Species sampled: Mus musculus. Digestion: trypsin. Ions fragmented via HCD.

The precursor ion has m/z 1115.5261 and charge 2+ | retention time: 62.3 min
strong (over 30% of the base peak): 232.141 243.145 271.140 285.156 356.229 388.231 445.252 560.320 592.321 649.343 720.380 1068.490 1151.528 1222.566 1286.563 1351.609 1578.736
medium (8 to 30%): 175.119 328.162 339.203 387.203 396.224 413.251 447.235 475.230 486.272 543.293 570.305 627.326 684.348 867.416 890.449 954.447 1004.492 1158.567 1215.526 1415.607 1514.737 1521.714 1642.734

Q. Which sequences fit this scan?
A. IGGGVGFGGLEAM(ox)NSM(ox)AGFGGVGR
Confidence: near certain, 99%

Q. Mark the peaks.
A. 175.119 (y1), 232.141 (y2), 271.140 (int. GGGV), 285.156 (b4), 388.231 (y4), 445.252 (y5), 570.305 (b7-H2O), 592.321 (y6), 627.326 (b8-H2O), 649.343 (y7), 684.348 (b9-H2O), 720.380 (y8), 867.416 (y9), 890.449 (y10-CH4SO), 954.447 (y10), 1004.492 (y11-CH4SO), 1068.490 (y11), 1151.528 (y12-CH4SO), 1215.526 (y12), 1222.566 (y13-CH4SO), 1286.563 (y13), 1351.609 (y14-CH4SO), 1415.607 (y14), 1521.714 (y16-CH4SO), 1578.736 (y17-CH4SO), 1642.734 (y17)